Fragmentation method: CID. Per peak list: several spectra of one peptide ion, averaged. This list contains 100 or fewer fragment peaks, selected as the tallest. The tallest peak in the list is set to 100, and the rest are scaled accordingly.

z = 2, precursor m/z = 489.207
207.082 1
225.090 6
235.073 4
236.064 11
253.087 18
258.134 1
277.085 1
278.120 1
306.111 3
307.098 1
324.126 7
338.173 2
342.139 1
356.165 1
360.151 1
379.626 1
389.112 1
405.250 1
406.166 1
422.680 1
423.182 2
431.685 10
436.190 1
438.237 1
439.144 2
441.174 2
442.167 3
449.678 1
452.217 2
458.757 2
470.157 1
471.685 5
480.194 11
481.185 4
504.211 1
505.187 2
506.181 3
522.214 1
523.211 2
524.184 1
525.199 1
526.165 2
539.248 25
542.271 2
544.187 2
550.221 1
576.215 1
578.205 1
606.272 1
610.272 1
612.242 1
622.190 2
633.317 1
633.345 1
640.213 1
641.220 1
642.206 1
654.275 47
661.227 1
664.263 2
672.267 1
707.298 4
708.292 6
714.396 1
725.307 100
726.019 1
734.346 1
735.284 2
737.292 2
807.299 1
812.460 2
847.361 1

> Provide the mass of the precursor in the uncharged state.
976.399 Da, the result of (m/z minus 1.00728) times 2.

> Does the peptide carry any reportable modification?
Modifications to report: none.

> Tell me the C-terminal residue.
It is arginine (R).

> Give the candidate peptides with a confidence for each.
{"DHADSNYR": "99%"}

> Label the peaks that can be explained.
y2 (338.173), y3 (452.217), y4 (539.248), y5 (654.275), y6 (725.307), y7^2 (431.685), b2 (253.087), b3 (324.126), b4 (439.144), b5 (526.165), b6 (640.213), y4-NH3 (522.214), y6-H2O (707.298), y6-NH3 (708.292), y7-H2O^2 (422.680), y7-NH3^2 (423.182), b2-H2O (235.073), b3-H2O (306.111), b6-H2O (622.190), a2 (225.090), prec-H2O^2 (480.194)